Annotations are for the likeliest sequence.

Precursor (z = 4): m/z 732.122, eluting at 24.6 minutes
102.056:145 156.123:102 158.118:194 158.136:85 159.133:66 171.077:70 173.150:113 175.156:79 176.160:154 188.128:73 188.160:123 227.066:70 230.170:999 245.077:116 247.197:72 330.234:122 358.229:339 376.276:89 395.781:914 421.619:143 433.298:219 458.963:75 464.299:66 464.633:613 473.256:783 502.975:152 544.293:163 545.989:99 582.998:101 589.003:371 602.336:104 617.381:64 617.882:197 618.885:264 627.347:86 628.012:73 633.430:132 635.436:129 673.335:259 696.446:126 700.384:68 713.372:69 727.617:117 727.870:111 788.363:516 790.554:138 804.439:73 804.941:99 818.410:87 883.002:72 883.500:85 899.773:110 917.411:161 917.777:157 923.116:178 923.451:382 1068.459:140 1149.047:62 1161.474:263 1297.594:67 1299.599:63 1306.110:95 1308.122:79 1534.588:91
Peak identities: {"102.056": "imm(E)", "227.066": "internal-ED-H2O", "230.170": "tag ion", "245.077": "internal-ED", "330.234": "a1", "358.229": "b1", "376.276": "y1", "395.781": "y3²⁺", "421.619": "y5³⁺", "433.298": "y2", "464.633": "y6³⁺", "473.256": "b2", "502.975": "y7³⁺", "544.293": "b3", "545.989": "y8³⁺", "589.003": "y9³⁺", "602.336": "internal-DEK(+229.16)", "627.347": "y10³⁺", "673.335": "b4", "696.446": "y6²⁺", "713.372": "y12³⁺", "727.617": "prec-H2O⁴⁺", "727.870": "prec-NH3⁴⁺", "788.363": "b5", "790.554": "y3", "818.410": "y15³⁺", "883.002": "y9²⁺", "883.500": "y9²⁺ isotope", "917.411": "b6", "1068.459": "b14²⁺", "1161.474": "b8", "1534.588": "b11"}
Top hit: (+229.16)-QDAEDEEDEEDEK(+229.16)DK(+229.16)GK(+229.16)
Match confidence: 0.99
Modified residues: a TMT 6/10/11-plex tag on the N-terminus, a TMT 6/10/11-plex tag on K13, a TMT 6/10/11-plex tag on K15 and a TMT 6/10/11-plex tag on K17
Molecular formula: C110[13C]16H201N25[15N]4O49
Monoisotopic mass: 2924.4546 Da
Cleavages seen: 15 of 16
Residues whose order the peaks leave open: K13-D14

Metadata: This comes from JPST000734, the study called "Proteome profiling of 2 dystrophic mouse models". Sample source (organism): Mus musculus. Sample conditions: strain: C57BL/6 background; material: tibialis anterior muscle; health: mixed: healthy and Duchenne muscular dystrophy models; multiplexed genotypes: wild type, mdx, mdx52 (3 mice each); fraction: IEF fraction 14. Enzymatic digestion was performed using trypsin. Which instrument and fragmentation? Q Exactive and HCD.